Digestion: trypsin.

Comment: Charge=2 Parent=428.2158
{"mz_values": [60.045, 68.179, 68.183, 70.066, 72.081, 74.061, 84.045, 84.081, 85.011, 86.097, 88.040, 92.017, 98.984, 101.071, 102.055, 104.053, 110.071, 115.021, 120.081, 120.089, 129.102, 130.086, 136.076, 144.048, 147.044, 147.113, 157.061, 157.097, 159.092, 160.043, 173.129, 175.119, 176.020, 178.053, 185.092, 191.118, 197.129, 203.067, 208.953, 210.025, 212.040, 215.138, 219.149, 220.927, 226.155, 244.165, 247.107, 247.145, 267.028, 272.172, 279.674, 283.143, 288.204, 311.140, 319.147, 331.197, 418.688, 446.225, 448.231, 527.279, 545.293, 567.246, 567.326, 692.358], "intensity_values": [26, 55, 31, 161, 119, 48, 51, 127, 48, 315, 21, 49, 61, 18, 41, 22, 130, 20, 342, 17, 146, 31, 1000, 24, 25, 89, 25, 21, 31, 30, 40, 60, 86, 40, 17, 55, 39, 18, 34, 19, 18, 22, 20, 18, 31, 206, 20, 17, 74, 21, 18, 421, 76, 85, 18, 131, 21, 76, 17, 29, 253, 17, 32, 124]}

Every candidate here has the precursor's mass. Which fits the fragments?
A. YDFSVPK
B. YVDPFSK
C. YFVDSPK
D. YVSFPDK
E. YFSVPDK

Option C, YFVDSPK.

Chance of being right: 99%
Identified fragments:
y1 +K: 147.11
y2 +P: 244.17
y3 +S: 331.20
y4 +D: 446.23
y5 +V: 545.29
y6 +F: 692.36
b2 +YF: 311.14
y1-H2O: 129.10
y1-NH3: 130.09
y2-H2O: 226.16
y5-H2O: 527.28
a2: 283.14
internal SP-CO: 157.10
internal SP: 185.09
internal DS: 203.07
internal FV-CO: 219.15
internal FV: 247.15
imm. S: 60.05
imm. P: 70.07
imm. V: 72.08
imm. K-NH3: 84.08
imm. D: 88.04
imm. F: 120.08
imm. Y: 136.08